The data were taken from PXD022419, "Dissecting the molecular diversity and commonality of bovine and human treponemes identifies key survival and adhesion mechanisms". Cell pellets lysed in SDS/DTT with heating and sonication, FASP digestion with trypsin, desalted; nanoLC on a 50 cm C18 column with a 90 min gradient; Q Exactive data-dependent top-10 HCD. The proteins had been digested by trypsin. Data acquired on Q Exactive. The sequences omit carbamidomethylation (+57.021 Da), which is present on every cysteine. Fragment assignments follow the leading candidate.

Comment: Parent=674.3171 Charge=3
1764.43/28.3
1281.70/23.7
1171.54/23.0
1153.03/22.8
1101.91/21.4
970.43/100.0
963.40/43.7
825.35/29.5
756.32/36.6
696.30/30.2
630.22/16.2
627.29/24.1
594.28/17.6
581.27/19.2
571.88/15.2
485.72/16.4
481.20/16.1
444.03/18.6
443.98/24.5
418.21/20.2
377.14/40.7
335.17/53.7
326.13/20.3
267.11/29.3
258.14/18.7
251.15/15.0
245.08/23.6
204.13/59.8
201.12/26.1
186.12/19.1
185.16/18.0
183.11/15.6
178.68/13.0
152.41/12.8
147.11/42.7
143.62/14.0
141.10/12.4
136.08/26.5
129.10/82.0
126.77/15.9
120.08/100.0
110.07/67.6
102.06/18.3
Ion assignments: y_1 +K (147.11); y_2 +G (204.13); y_3 +M (335.17); y_5 +VM[Oxidation] (581.27); y_6 +D (696.30); y_7 +E (825.35); b_3 +NDF (377.14); b_5 +LH (627.29); b_6 +E (756.32); b_8 +VD (970.43); b_8^2+ (485.72); y_1-H2O (129.10); y_2-H2O (186.12); y_4-CH4SO (418.21); internal-ED (245.08); internal-LH (251.15); internal-HE (267.11); internal-HEVD (481.20); imm. E (102.06); imm. H (110.07); imm. F (120.08)
Leading candidate: NDFLHEVDIIEDVM[Oxidation]MGK
ID confidence: probable, 95%
PTMs: oxidation on M14; Formula: C87H137N21O30S2; Precursor error: +0.6 ppm; Matched intensity: 65%; Backbone bonds with an ion: 10 of 16; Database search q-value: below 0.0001; Order not fixed by the main ion series: N1-F3, L4-H5, V7-D8, V13-M14